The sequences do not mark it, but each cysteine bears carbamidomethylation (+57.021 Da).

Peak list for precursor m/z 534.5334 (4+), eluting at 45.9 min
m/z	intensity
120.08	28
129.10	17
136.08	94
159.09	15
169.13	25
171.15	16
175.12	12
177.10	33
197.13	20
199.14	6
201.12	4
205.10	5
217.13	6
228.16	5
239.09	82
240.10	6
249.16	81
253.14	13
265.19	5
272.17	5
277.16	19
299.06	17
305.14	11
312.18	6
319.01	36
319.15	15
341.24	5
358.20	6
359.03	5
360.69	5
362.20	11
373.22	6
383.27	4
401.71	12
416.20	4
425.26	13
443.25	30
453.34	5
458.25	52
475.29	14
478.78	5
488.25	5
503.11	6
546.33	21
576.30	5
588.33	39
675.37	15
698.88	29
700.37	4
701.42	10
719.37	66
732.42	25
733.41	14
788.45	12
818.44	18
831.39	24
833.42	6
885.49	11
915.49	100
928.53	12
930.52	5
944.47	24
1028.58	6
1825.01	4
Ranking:
1. LYPFKN[+0.9840]DEVLPVMYIHR [fairly high]
2. LYPFKNDEVLPVMYIHR selected as M+1 [very low]
The extra dalton could be deamidation or an isotope peak.
Modified residues: deamidation on N6; Calculated mass: 2134.0921 Da; Species: Homo sapiens; Precursor neutral mass: 2134.104 Da; Residues the ladder does not order: L1-Y2, P3-V9
Ions assigned for the leading candidate:
175.12 y1
312.18 y2
425.26 y3
588.33 y4
719.37 y5
818.44 y6
915.49 y7
458.25 y7++
1028.58 y8
277.16 b2
249.16 a2
169.13 internal PV-CO
197.13 internal PV
373.22 internal PFK
488.25 internal PFKN[+0.9840]
120.08 imm. F
136.08 imm. Y

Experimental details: The sample derives from Homo sapiens. Digestion of the proteins employed trypsin. These are HCD spectra.